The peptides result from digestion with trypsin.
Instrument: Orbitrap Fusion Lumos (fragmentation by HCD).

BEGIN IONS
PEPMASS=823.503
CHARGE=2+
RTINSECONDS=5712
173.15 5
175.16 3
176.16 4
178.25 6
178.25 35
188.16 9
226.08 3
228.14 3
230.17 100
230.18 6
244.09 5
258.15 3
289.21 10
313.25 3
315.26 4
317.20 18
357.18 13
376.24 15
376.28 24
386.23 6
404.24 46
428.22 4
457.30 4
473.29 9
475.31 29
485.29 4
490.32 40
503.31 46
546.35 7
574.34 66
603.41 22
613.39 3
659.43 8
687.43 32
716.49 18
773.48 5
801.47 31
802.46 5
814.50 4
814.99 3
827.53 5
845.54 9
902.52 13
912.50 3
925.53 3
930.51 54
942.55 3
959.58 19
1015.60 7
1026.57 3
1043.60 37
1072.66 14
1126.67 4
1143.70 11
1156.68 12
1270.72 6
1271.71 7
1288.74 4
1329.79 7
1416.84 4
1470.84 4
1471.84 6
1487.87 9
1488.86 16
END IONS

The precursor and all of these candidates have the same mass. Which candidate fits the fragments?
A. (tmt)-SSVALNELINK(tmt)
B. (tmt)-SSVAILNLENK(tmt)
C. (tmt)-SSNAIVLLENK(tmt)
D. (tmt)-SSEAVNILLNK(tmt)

A, peptide (tmt)-SSVALNELINK(tmt). Matched b and y ion counts: 19 for A, 13 for B, 9 for C and 11 for D.

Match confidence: confident
Fragment assignments: 230.17 -> whole tag | 574.34 -> b4 | 930.51 -> b7 | 503.31 -> b3 | 404.24 -> b2 | 490.32 -> y2 | 1043.60 -> b8 | 687.43 -> b5 | 801.47 -> b6 | 475.31 -> a3 | 376.28 -> y1 | 603.41 -> y3 | 959.58 -> y6 | 317.20 -> b1 | 716.49 -> y4 | 376.24 -> a2 | 1072.66 -> y7 | 902.52 -> a7 | 357.18 -> internal-LNE | 1156.68 -> b9 | 1143.70 -> y8 | 289.21 -> a1 | 473.29 -> y2-NH3 | 845.54 -> y5 | 659.43 -> a5 | 546.35 -> a4 | 1329.79 -> y10 | 1015.60 -> a8 | 1270.72 -> b10 | 386.23 -> b2-H2O | 244.09 -> internal-NE | 773.48 -> a6 | 827.53 -> y5-H2O | 814.50 -> p-H2O++ | 1126.67 -> y8-NH3 | 485.29 -> b3-H2O | 428.22 -> internal-ALNE | 226.08 -> internal-NE-H2O | 258.15 -> internal-SVA | 942.55 -> y6-NH3 | 228.14 -> internal-LN | 814.99 -> p-NH3++ | 1026.57 -> b8-NH3 | 912.50 -> b7-H2O